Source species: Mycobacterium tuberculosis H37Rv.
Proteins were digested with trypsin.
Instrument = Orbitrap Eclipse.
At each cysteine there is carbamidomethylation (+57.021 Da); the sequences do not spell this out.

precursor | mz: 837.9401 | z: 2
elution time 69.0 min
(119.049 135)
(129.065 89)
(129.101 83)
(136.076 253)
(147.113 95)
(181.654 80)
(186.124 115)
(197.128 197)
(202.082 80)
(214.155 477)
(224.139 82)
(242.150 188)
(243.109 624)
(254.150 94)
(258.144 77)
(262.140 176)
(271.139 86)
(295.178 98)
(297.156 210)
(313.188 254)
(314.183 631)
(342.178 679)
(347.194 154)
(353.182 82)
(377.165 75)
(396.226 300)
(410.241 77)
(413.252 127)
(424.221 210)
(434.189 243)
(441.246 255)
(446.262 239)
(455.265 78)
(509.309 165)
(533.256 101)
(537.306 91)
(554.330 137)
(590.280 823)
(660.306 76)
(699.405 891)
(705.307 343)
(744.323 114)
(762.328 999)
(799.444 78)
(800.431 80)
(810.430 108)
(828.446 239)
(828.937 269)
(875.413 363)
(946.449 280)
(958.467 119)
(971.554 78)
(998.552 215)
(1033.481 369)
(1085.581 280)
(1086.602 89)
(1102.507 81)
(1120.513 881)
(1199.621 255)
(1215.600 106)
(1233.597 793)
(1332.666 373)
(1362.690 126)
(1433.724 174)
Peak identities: no ion series assigned
Putative IDs: no reliable match